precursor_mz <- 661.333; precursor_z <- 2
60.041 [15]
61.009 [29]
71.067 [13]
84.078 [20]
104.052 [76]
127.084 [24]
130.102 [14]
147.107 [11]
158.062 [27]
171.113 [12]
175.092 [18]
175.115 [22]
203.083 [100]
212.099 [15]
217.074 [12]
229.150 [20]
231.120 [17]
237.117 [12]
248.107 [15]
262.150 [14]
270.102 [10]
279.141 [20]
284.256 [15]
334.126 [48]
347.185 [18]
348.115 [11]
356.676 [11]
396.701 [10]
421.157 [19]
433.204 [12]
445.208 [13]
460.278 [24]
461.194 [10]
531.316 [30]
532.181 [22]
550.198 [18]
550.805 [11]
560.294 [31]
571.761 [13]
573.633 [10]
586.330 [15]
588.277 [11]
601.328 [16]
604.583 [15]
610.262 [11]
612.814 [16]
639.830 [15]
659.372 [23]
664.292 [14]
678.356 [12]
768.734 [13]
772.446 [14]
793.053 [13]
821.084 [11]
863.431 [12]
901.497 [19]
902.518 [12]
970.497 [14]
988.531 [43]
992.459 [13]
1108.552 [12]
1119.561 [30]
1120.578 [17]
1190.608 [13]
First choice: MAMSEIQAELAK
ID confidence: 0.99
PTMs: none
Calculated monoisotopic mass: 1320.6418 Da
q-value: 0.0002
Source protein: Mesoderm development candidate 2 (L484_012395, W9QEM0)
Position in protein: 79-90
Neutral mass: 1320.651 Da
Order taken from the database: E9-K12
Peak annotations: 203.083 [b2] | 104.052 [imm(M)] | 334.126 [b3] | 988.531 [y9] | 560.294 [y10++] | 1119.561 [y10] | 531.316 [y5] | 460.278 [y4] | 659.372 [y6] | 532.181 [b5-H2O] | 421.157 [b4] | 901.497 [y8] | 550.198 [b5] | 175.092 [a2] | 772.446 [y7] | 1190.608 [y11]

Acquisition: Species: Morus alba. The sample: material: suspension culture cells; extract: total protein, phenol extraction, tryptic digest. The peptides result from digestion with trypsin. Instrument and fragmentation method: 6550 iFunnel Q-TOF LC/MS, CID.